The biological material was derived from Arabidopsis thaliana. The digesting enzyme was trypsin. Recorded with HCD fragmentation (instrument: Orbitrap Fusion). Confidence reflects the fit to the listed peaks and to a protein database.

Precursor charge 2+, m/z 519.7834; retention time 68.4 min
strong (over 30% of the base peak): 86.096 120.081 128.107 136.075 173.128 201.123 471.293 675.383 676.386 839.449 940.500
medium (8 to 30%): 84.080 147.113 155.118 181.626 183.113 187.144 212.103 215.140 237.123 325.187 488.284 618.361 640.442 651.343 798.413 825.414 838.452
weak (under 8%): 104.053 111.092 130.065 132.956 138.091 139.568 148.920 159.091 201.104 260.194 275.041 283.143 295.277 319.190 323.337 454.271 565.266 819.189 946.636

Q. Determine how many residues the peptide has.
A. Residue count: 9.

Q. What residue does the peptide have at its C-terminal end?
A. Lysine, K.

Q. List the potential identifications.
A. VTYGFPNLK
Estimated confidence: very high

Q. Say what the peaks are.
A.
  147.113 y1
  260.194 y2
  471.293 y4
  618.361 y5
  675.383 y6
  838.452 y7
  201.123 b2
  183.113 b2-H2O
  173.128 a2
  212.103 int(PN)
  325.187 int(PNL)
  84.080 imm K-NH3
  86.096 imm L/I
  120.081 imm F
  136.075 imm Y

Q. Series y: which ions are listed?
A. y1, y2, y4, y5, y6 and y7.

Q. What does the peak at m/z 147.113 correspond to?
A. Identity of m/z 147.113: y1 - the last residue (K), charge 1+.